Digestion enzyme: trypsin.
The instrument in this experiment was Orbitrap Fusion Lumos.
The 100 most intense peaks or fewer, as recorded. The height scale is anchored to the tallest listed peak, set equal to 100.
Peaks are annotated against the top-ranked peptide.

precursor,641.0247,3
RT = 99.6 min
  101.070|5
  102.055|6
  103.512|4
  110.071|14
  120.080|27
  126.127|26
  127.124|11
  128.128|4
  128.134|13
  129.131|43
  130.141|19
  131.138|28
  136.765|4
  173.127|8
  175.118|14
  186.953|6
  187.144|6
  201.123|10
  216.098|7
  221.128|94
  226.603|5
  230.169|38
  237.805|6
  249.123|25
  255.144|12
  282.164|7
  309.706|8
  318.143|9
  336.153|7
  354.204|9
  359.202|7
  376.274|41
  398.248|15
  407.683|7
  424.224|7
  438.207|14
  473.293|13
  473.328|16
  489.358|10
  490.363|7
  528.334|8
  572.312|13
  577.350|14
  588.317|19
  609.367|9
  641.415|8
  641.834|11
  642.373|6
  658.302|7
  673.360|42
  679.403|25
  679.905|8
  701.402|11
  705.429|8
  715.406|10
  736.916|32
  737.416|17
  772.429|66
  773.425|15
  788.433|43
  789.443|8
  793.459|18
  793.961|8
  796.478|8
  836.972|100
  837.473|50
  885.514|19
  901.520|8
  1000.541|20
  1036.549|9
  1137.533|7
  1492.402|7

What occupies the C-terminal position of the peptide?
Arginine, symbol R.

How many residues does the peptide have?
The peptide has 15 residues.

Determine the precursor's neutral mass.
1920.052 Da [(m/z − 1.00728) × 3].

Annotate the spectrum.
836.972 y13^2+, 221.128 a2, 772.429 y7, 837.473 y13^2+ iso1, 129.131 reporter ion, 673.360 y6, 230.169 intact tag, 736.916 y11^2+, 131.138 reporter ion, 120.080 F immonium, 126.127 reporter ion, 249.123 b2, 679.403 y10^2+, 1000.541 y9, 130.141 reporter ion, 885.514 y8, 588.317 internal-DK(tmt)D, 793.459 y12^2+, 737.416 y11^2+ iso1, 175.118 y1, 128.134 reporter ion, 473.293 internal-DK(tmt), 572.312 y5, 255.144 y2-NH3, 127.124 reporter ion, 701.402 internal-LDK(tmt)D, 201.123 internal-SL, 318.143 b3-H2O, 1036.549 b7, 173.127 internal-SL-CO, 793.961 y12^2+ iso1, 679.905 y10^2+ iso1, 359.202 y3, 216.098 internal-TN, 336.153 b3, 128.128 reporter ion

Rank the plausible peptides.
  TFSLDK(tmt)DIVTNVSPR	99%

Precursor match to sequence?
By calculation the m/z is 641.0246, which means an error of +0.2 ppm.

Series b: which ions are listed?
b2, b3 and b7.

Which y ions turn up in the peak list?
y1, y3, y5, y6, y7, y8, y9, y10, y11, y12 and y13.